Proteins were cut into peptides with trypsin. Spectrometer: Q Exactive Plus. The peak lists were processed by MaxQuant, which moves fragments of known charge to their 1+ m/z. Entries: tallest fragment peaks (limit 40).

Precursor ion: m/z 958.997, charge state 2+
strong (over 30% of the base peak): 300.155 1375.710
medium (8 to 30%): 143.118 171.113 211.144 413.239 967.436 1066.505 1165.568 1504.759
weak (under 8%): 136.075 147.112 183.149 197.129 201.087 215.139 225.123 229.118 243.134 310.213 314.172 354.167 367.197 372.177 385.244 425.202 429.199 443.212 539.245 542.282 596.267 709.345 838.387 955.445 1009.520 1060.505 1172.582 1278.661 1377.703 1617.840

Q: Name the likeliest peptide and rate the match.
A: AVELEPLVVEELGD(+57.02)YGK
Reliability: 90%

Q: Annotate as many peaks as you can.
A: 147.112: y1; 367.197: y3; 539.245: y4; 596.267: y5; 709.345: y6; 838.387: y7; 967.436: y8; 1066.505: y9; 1165.568: y10; 1278.661: y11; 1375.710: y12; 1504.759: y13; 1617.840: y14; 171.113: b2; 300.155: b3; 413.239: b4; 542.282: b5; 143.118: a2; 385.244: a4; 183.149: internal PL-CO; 211.144: internal PL; 215.139: internal EL-CO; 225.123: internal EL-H2O; 229.118: internal VE; 243.134: internal EL; 310.213: internal PLV; 354.167: internal ELE-H2O; 372.177: internal ELE; 429.199: internal EELG; 136.075: Y immonium

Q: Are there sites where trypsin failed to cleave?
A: No missed sites.